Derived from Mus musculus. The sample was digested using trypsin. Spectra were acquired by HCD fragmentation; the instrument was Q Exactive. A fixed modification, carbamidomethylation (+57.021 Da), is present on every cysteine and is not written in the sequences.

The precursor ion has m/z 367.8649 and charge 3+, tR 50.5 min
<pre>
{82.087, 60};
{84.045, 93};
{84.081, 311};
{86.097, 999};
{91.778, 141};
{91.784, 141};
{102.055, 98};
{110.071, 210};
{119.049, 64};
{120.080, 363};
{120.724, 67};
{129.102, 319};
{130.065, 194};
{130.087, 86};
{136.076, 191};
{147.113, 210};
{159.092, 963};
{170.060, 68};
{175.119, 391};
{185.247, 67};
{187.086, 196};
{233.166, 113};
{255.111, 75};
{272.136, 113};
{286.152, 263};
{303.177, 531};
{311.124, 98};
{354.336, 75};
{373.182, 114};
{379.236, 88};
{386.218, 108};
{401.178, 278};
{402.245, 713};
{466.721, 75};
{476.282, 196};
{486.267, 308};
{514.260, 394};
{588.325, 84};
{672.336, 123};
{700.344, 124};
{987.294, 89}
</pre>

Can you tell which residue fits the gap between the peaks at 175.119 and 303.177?
The residue mass of glutamine (Q) is 128.059, which matches the gap of 128.058.

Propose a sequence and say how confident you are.
1) DRELWVQR (prob. 0.99)

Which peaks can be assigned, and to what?
86.097 = L/I immonium | 159.092 = W immonium | 402.245 = y3 | 303.177 = y2 | 514.260 = b4 | 175.119 = y1 | 486.267 = a4 | 401.178 = b3 | 286.152 = y2-NH3 | 700.344 = b5 | 373.182 = a3 | 272.136 = b2 | 102.055 = E immonium | 84.045 = E-H2O immonium | 588.325 = y4 | 255.111 = b2-NH3

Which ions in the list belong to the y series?
y1, y2, y3 and y4.

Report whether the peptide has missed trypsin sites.
Yes, 1; the enzyme did not cut after R2.